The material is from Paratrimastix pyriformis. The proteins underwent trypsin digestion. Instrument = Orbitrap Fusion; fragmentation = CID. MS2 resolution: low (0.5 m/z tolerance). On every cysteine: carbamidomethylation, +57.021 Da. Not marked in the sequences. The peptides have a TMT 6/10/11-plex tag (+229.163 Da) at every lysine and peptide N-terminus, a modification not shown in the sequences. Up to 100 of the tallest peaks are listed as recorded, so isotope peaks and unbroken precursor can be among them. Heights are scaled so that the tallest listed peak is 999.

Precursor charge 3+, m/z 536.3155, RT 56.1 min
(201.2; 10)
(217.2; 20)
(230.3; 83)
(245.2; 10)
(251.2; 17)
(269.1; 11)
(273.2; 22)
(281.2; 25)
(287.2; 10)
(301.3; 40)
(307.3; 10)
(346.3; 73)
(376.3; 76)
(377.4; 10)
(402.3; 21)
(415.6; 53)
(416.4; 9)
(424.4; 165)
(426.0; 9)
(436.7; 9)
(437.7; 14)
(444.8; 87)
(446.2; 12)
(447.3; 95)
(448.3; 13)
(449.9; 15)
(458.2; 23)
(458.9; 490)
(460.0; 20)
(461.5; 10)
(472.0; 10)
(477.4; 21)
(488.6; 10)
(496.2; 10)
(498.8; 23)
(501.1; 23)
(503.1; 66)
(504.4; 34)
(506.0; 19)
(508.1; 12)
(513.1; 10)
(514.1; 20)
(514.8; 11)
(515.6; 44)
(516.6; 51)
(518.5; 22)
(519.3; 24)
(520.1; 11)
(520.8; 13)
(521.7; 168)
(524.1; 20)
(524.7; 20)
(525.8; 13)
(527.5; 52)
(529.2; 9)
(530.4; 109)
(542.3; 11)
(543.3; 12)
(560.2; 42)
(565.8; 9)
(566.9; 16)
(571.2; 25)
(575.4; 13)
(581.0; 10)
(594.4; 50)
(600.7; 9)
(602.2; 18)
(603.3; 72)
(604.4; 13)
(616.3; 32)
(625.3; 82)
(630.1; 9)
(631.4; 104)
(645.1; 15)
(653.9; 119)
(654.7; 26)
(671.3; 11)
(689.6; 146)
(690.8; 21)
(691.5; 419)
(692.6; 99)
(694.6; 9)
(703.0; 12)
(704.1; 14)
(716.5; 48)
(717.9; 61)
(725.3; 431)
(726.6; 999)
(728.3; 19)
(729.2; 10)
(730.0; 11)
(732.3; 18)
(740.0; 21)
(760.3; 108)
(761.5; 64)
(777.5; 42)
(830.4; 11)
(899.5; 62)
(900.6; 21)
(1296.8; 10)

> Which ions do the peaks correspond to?
y1 +K = 376.3; y2 +A = 447.3; y3 +F = 594.4; y4 +P = 691.5; y4++ = 346.3; y5++ +R = 424.4; y10++ = 653.9; b1 +A = 301.3; b2 +T = 402.3; b3++ +G = 230.3; b4 +T = 560.2; b5 +A = 631.4; b6 +E = 760.3; b7++ +R = 458.9; b10++ +PFA = 616.3; b7-NH3 = 899.5; a1 = 273.2; prec-H2O+++ = 530.4; y1 iso1 = 377.4; y2 iso1 = 448.3; y4 iso1 = 692.6; b7-NH3 iso1 = 900.6

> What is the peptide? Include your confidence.
ATGTAERPFAK
Certainty: 99%

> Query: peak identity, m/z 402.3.
The peak at m/z 402.3 is the ion b2, which here means the first 2 residues (AT), charge 1+.